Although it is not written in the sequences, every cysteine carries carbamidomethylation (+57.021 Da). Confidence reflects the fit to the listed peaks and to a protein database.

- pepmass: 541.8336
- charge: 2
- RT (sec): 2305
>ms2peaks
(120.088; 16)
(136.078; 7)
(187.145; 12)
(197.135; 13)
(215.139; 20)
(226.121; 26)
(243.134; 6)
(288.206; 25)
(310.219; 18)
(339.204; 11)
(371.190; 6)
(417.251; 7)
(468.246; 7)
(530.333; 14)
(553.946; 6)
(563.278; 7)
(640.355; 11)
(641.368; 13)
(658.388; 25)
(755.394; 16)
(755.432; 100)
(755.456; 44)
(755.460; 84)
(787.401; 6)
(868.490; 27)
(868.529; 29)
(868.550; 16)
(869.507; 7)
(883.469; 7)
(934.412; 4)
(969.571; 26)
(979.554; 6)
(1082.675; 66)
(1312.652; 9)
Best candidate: LTLPQLEIR
Match probability: 0.99
Alternative assignments: nothing close
PTMs: none
Formula: C49H87N13O14
Theoretical neutral mass: 1081.6495 Da
Precursor mass error: +2.9 ppm
Bond coverage: 7 of 8
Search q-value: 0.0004
Protein: Angiotensinogen (Agt, P11859)
Protein's organism: Mus musculus
Assignments:
755.432,y6
868.529,y7
969.571,y8
288.206,y2
658.388,y5
215.139,b2
530.333,y4
641.368,y5-NH3
187.145,a2
339.204,internal-LPQ
417.251,y3
468.246,internal-PQLE

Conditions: The sample originates from Mus musculus. Mouse urinary proteins analysed by semiquantitative LC-MS/MS on a TripleTOF 5600. Experimental condition: material: urine. Protease for the digest: trypsin. Data were collected on TripleTOF 5600.